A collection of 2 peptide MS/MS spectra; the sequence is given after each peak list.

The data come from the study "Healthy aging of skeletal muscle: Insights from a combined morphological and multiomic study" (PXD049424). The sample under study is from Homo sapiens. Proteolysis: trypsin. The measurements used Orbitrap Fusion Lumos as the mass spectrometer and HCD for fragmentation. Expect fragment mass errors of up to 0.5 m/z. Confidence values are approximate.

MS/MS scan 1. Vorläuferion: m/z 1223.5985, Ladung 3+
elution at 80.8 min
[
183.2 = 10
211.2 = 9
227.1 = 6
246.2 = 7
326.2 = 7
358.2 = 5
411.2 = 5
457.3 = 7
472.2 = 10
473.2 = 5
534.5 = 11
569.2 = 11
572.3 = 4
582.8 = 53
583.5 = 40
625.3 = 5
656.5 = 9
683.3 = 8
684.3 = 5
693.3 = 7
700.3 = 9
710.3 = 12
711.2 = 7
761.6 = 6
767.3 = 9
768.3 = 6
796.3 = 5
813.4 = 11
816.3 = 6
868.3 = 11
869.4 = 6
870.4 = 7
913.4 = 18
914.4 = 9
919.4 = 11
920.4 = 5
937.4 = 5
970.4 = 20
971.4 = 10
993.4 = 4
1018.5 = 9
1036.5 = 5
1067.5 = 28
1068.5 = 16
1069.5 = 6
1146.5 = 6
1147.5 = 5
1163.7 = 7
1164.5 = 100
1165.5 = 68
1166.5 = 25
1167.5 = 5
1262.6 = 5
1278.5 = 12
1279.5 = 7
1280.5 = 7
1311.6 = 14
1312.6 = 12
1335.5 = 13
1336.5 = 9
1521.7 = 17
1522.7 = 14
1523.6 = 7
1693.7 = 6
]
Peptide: AMAINAAGIGPPSEPSDPEVAGDPIFPPGPPSC[+57.0215]PEVK
Confidence: 90%
Matched intensity: 64% | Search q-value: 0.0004 | Protein: Titin (TTN, Q8WZ42) | Neutral mass: 3667.774 Da
Ion assignments: {"246.2": "y2", "358.2": "y3-NH3", "457.3": "y8^2+", "472.2": "y4", "534.5": "y10^2+", "572.3": "b6", "582.8": "y11^2+", "625.3": "b7-H2O", "656.5": "y12^2+", "683.3": "b8-NH3", "684.3": "b8-NH3 iso1", "700.3": "b8", "761.6": "y14^2+", "796.3": "b9-NH3", "813.4": "b9", "816.3": "y7", "870.4": "b10", "913.4": "y8", "914.4": "y8 iso1", "970.4": "y9", "971.4": "y9 iso1", "1067.5": "y10", "1068.5": "y10 iso1", "1164.5": "y11", "1165.5": "y11 iso1", "1262.6": "b14-H2O", "1280.5": "b14", "1311.6": "y12", "1312.6": "y12 iso1", "1521.7": "y14", "1522.7": "y14 iso1", "1693.7": "y16"}

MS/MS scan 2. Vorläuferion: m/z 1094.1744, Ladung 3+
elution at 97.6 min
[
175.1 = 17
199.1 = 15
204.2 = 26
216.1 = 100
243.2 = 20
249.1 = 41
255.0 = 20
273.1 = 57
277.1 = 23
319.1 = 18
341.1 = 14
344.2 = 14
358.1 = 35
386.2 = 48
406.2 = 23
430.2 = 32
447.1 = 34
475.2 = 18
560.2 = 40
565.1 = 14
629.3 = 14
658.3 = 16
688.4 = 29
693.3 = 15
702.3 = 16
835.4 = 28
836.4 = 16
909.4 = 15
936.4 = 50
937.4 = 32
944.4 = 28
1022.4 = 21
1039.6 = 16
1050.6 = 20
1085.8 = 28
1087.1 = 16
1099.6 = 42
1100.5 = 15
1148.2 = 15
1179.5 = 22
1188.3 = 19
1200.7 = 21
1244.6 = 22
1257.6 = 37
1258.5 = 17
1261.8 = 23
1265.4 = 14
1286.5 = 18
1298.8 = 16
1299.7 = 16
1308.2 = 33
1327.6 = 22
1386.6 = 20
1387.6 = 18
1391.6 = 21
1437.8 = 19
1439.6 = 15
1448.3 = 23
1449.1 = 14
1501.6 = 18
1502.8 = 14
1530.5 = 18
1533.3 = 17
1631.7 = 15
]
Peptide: NTGIIEMFMEKLQDEDEGTYTFQLQDGK
Confidence: 99%
Matched intensity: 53% | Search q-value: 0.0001 | Protein: Myomesin-1 (MYOM1, P52179) | Neutral mass: 3279.501 Da
Ion assignments: {"199.1": "b2-NH3", "204.2": "y2", "216.1": "b2", "255.0": "b3-H2O", "273.1": "b3", "319.1": "y3", "386.2": "b4", "430.2": "y4-NH3", "447.1": "y4", "560.2": "y5", "629.3": "y11^2+", "688.4": "y6", "835.4": "y7", "836.4": "y7 iso1", "936.4": "y8", "1099.6": "y9", "1100.5": "y9 iso1", "1188.3": "y20^2+", "1257.6": "y11", "1258.5": "y11 iso1", "1261.8": "y21^2+", "1386.6": "y12", "1387.6": "y12 iso1", "1391.6": "y23^2+", "1448.3": "y24^2+", "1501.6": "y13", "1502.8": "y13 iso1", "1533.3": "y26^2+"}